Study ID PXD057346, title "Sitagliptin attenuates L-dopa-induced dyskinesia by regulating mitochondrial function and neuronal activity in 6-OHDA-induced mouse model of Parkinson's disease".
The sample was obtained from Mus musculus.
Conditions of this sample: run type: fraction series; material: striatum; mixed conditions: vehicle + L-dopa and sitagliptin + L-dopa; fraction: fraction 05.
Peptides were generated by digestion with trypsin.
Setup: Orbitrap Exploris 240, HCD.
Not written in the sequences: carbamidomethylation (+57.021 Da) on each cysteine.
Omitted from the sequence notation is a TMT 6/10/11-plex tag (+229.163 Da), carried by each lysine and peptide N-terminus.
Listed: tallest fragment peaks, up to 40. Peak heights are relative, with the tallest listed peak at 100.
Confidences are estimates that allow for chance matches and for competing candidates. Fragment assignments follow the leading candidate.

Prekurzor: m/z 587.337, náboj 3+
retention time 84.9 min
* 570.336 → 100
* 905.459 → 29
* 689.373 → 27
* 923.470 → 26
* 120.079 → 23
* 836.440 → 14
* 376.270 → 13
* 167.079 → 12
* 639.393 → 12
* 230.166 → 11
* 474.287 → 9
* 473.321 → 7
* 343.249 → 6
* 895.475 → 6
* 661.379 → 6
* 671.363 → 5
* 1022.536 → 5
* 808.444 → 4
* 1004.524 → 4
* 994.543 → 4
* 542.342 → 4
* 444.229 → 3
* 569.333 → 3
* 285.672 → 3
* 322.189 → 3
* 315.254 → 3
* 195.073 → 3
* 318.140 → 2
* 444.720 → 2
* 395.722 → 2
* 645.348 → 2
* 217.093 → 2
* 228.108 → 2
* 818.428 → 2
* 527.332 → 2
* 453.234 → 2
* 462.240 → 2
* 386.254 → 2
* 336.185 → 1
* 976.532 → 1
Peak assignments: immonium F = 120.079, int. PS[-18.0106] = 167.079, whole tag = 230.166, a1 = 315.254, b1 = 343.249, y1 = 376.270, y2 = 473.321, b2 = 474.287, y3 = 542.342, y4 = 639.393, a4 = 661.379, b4-18 = 671.363, b4 = 689.373, a5 = 808.444, b5-18 = 818.428, b5 = 836.440, a6 = 895.475, b6-18 = 905.459, b6 = 923.470, a7 = 994.543, b7-18 = 1004.524, b7 = 1022.536
Candidate peptides:
* IMNTFSVVPS[-18.0106]PK: 0.90
Modified residues: dehydration on S10
Bond coverage: 10 of 11
Stretches of unproven order: N3-T4